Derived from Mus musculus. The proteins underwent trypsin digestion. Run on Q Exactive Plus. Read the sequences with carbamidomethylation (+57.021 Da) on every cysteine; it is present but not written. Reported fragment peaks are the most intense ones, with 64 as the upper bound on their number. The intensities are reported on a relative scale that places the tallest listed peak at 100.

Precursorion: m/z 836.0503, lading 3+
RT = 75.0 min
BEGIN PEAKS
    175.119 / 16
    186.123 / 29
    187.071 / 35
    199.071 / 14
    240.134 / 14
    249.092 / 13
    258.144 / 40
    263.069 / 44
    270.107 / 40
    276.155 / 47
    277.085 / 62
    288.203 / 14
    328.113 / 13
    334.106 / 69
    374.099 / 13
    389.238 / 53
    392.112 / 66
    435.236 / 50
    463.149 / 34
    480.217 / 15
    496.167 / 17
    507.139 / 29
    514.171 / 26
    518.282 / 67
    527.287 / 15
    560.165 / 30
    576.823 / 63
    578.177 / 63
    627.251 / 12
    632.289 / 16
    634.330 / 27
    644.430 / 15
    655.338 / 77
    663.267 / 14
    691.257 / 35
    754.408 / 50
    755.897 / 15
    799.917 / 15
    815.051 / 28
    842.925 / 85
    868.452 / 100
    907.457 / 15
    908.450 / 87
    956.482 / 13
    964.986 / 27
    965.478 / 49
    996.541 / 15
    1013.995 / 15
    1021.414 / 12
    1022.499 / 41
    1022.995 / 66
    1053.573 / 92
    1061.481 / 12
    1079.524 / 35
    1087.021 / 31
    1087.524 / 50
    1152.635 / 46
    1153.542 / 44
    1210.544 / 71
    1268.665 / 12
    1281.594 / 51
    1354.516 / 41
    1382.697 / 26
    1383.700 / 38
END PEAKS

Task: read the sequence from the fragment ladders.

The precursor sits at m/z 836.0503 with charge 3+, so the neutral mass is 2505.129 Da.

y series read C-terminus first; origin at water plus a proton (19.018):
y2 276.155: +257.137 = a gap that may be E + K, or R + T (this step gives no order)
y3 389.238: +113.083 = L/I
y4 518.282: +129.044 = E
y5 655.338: +137.056 = H
y6 754.408: +99.070 = V
y7 868.452: +114.044 = N
y8 996.541: +128.089 = K
y9 1053.573: +57.032 = G
y10 1152.635: +99.062 = V
y12 1382.697: +230.062 = perhaps D + D
Gap between the last y ion and the whole peptide (MH+): 1123.44 = an unassigned stretch

b ladder as read from the N-terminus, with a proton (1.007) as the base:
b(n) 187.071: +186.064 = a gap that may be W, or A + D, or E + G (this step gives no order)
b(n) 334.106: +147.035 = M(+15.99)
b(n) 463.149: +129.043 = E
b(n) 578.177: +115.028 = D
b(n) 691.257: +113.080 = L/I
b(n) 1354.516: +663.259 = an unassigned stretch

Across the two ladders, b 691.257 to the complement of y 1382.697: 433.19 = an unassigned stretch

Putting the steps together: [186.064 Da]M(ox)EDL[433.19 Da][230.062 Da]VGKNVHEL[257.137 Da]. This is not a full sequence. Leu and Ile weigh the same, so both are written L.

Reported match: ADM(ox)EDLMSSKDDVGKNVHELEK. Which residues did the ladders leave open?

The gap of 186.064 is AD, calculated 186.064.
The gap of 433.19 is MSSK, calculated 433.200.
The gap of 230.062 is DD, calculated 230.054.
The gap of 257.137 is EK, calculated 257.138.
The peptide's calculated mass is 2505.136 Da.

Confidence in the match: high
Assignments: int(GK) 186.123, b2 187.071, int(M(ox)E-28) 249.092, y2-18 258.144, int(DM(ox)) 263.069, b3-64 270.107, y2 276.155, int(M(ox)E) 277.085, b3 334.106, int(DM(ox)E-18) 374.099, y3 389.238, int(DM(ox)E) 392.112, b4 463.149, int(NVHE) 480.217, int(DM(ox)ED) 507.139, y4 518.282, y9^2 527.287, b5-18 560.165, y10^2 576.823, b5 578.177, y11^2 634.330, y5 655.338, a6 663.267, b6 691.257, y6 754.408, y13^2 755.897, y15^2 842.925, y7 868.452, y16^2 908.450, y17-17^2 956.482, y17^2 964.986, y8 996.541, y18-17^2 1013.995, y18^2 1022.499, y18^2 iso1 1022.995, y9 1053.573, y19^2 1087.021, y19^2 iso1 1087.524, y10 1152.635, b12 1354.516, y12 1382.697, y12 iso1 1383.700